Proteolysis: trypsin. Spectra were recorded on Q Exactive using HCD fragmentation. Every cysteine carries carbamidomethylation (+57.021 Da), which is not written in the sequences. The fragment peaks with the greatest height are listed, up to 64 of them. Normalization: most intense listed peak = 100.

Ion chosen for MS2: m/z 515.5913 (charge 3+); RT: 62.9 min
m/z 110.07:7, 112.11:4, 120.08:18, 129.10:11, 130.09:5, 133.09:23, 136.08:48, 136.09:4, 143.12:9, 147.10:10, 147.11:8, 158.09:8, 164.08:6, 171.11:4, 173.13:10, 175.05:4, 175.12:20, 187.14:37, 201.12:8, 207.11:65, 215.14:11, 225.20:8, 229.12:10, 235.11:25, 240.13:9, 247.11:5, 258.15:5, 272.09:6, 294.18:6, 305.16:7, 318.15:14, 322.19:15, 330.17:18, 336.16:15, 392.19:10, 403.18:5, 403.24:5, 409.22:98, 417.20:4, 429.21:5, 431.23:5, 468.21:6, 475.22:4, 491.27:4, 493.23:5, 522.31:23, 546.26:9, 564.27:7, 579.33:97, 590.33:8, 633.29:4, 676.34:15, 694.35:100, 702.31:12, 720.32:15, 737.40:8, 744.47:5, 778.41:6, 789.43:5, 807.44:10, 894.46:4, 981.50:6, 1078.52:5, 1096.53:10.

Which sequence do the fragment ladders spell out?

The 3+ precursor ion, m/z 515.5913, has neutral mass 1543.752 Da.

y series, C-terminal residue first, counted from water plus a proton (19.018):
y1 175.12: +156.10 = R
y2 322.19: +147.07 = F
y3 409.22: +87.03 = S
y4 522.31: +113.09 = L/I
y5 579.33: +57.02 = G
y6 694.35: +115.02 = D
y7 807.44: +113.09 = L/I
y8 894.46: +87.02 = S
y9 981.50: +87.04 = S
y10 1096.53: +115.03 = D
Gap from the last y ion to MH+: 448.23 = a gap, left open

b ladder, starting at 1.007 for a proton, read from the N-terminus:
b2 235.11: +234.10 = possibly A + Y, or F + S, or H + P
b3 336.16: +101.05 = T
b5 564.27: +228.11 = possibly D + L/I, or E + V, or M + P

Joining the ladders at b 336.16 and y 1096.53: 113.08 = L/I

These steps get as far as (234.10 Da)TLDSSLDGLSFR, leaving the gaps open. Leu and Ile weigh the same, so both are written L.

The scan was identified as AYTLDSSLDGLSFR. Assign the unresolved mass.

AY weighs 234.100, for the gap of 234.10.
Whole peptide: calculated 1543.752 Da, measured 1543.752.

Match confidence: 99%
Ions assigned: 120.08 imm F | 136.08 imm Y | 143.12 internal GL-CO | 158.09 y1-NH3 | 171.11 internal GL | 173.13 internal SL-CO | 175.12 y1 | 187.14 internal TL-CO | 201.12 internal SL | 207.11 a2 | 215.14 internal TL | 229.12 internal LD | 235.11 b2 | 240.13 internal GLS-H2O | 258.15 internal GLS | 305.16 y2-NH3 | 318.15 b3-H2O | 322.19 y2 | 330.17 internal TLD | 336.16 b3 | 392.19 y3-NH3 | 403.18 internal LDSS | 409.22 y3 | 417.20 internal TLDS | 431.23 b4-H2O | 493.23 internal YTLD | 522.31 y4 | 546.26 b5-H2O | 564.27 b5 | 579.33 y5 | 633.29 b6-H2O | 676.34 y6-H2O | 694.35 y6 | 720.32 b7-H2O | 789.43 y7-H2O | 807.44 y7 | 894.46 y8 | 981.50 y9 | 1078.52 y10-H2O | 1096.53 y10